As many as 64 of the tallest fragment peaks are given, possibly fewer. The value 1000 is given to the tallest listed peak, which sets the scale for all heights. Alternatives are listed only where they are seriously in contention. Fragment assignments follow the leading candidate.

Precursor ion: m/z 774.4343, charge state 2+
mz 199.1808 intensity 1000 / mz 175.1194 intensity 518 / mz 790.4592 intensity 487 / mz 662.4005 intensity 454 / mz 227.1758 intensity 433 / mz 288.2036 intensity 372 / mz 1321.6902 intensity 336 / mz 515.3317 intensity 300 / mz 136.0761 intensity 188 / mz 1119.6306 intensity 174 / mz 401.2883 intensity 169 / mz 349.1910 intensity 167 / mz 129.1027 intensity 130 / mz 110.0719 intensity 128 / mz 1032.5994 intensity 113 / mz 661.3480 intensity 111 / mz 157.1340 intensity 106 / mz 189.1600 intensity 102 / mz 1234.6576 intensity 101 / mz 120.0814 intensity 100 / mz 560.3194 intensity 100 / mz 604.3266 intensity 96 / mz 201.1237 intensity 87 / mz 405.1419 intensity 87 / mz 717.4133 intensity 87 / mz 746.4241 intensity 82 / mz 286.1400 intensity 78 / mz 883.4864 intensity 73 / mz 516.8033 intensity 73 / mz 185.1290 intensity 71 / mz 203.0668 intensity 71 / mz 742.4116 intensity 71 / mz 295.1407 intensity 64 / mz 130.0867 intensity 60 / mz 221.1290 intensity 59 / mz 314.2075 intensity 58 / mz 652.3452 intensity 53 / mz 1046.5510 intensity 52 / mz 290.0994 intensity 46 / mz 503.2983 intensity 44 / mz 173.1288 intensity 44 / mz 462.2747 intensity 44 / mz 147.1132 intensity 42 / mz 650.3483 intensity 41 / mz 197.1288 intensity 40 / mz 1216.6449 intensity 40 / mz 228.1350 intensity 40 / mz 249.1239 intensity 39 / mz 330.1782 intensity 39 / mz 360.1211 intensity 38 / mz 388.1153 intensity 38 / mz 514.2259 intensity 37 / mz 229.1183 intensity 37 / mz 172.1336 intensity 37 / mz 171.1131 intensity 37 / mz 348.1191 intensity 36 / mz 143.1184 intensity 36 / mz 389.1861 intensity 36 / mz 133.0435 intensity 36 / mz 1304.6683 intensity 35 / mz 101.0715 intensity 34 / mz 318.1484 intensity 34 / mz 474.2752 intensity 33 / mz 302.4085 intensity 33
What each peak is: 175.1194 -> y1 +R, 288.2036 -> y2 +L, 401.2883 -> y3 +I, 515.3317 -> y4 +N, 662.4005 -> y5 +F, 790.4592 -> y6 +Q, 1032.5994 -> y7 +K[GG], 516.8033 -> y7(2+), 1119.6306 -> y8 +S, 560.3194 -> y8(2+), 1234.6576 -> y9 +D, 1321.6902 -> y10 +S, 661.3480 -> y10(2+), 227.1758 -> b2 +LL, 314.2075 -> b3 +S, 1216.6449 -> y9-H2O, 1304.6683 -> y10-NH3, 652.3452 -> y10-H2O(2+), 199.1808 -> a2, 173.1288 -> int(LS-CO), 201.1237 -> int(LS), 203.0668 -> int(SD), 228.1350 -> int(NI), 290.0994 -> int(SDS), 330.1782 -> int(SK[GG]), 101.0715 -> immonium Q, 120.0814 -> immonium F
Best match: LLSDSK[GG]QFNILR, confident
From protein: GPI ethanolamine phosphate transferase 1 (PIGN, O95427); Location: 392-403; Observed mass: 1546.854 Da; Residues whose order the peaks leave open: none

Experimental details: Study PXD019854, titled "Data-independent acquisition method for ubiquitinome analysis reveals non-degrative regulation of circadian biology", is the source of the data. Organism: Homo sapiens. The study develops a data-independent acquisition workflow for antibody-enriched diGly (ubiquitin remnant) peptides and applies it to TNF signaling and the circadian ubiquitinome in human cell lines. Experimental condition: strain: U2OS; material: cells; treatment: MG132 (proteasome inhibitor); dose: 10 µM; time: 4 h; medium: DMEM with 10% fetal bovine serum; extract: diGly (K-ε-GG) antibody enrichment; fraction: pool P1. Protease for the digest: trypsin. Fragmentation was carried out by HCD, with Q Exactive as the instrument.